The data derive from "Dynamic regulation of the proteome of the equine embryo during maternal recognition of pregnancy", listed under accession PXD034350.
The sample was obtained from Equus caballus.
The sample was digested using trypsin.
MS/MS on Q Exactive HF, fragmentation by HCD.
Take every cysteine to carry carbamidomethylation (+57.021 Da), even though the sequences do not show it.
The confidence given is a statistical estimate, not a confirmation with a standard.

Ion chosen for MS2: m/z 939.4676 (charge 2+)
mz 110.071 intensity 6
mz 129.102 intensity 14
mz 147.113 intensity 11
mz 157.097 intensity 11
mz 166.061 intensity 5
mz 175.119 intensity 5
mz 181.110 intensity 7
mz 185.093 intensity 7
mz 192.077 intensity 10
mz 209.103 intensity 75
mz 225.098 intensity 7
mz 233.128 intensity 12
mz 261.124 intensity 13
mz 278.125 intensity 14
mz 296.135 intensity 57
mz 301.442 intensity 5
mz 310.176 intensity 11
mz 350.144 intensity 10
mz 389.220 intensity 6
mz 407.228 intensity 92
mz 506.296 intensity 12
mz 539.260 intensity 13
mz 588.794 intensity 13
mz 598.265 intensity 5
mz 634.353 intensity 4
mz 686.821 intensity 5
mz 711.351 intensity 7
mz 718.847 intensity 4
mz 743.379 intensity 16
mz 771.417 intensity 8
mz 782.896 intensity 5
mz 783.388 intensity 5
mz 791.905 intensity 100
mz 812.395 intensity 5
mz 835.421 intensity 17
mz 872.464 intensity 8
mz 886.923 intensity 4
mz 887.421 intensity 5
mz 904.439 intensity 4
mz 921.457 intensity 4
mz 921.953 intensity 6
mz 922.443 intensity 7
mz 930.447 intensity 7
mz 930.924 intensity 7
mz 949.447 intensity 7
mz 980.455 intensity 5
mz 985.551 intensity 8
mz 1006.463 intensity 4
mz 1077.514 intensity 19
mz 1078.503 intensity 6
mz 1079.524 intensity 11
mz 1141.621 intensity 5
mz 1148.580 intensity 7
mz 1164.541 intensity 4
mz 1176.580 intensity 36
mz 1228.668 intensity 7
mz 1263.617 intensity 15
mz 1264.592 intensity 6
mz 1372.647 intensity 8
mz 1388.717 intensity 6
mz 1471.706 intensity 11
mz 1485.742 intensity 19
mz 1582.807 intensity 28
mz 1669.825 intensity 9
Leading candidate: AHSPPCSGVLTHQVPYK (near certain)
PTMs: only the fixed ones; Error: -2.5 ppm; Matched intensity: 73%; Backbone bonds with an ion: 14 of 16; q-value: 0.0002; From protein: Di-N-acetylchitobiase (CTBS, F6TSN2); Measured neutral mass: 1876.921 Da; Residues the ladder does not order: A1-H2, G8-V9
Assignments: {"147.113": "y1 +K", "310.176": "y2 +Y", "407.228": "y3 +P", "506.296": "y4 +V", "634.353": "y5 +Q", "771.417": "y6 +H", "872.464": "y7 +T", "985.551": "y8 +L", "1141.621": "y10 +GV", "1228.668": "y11 +S", "1388.717": "y12 +C", "1485.742": "y13 +P", "743.379": "y13(2+)", "1582.807": "y14 +P", "791.905": "y14(2+)", "1669.825": "y15 +S", "835.421": "y15(2+)", "209.103": "b2 +AH", "296.135": "b3 +S", "1006.463": "b10", "1372.647": "b13 +THQ", "686.821": "b13(2+)", "1471.706": "b14 +V", "129.102": "y1-H2O", "389.220": "y3-H2O", "782.896": "y14-H2O(2+)", "783.388": "y14-NH3(2+)", "278.125": "b3-H2O", "181.110": "a2", "157.097": "int GV", "185.093": "int SP", "225.098": "int HS", "233.128": "int PY-CO", "261.124": "int PY", "598.265": "int PPCSGV", "110.071": "immonium H"}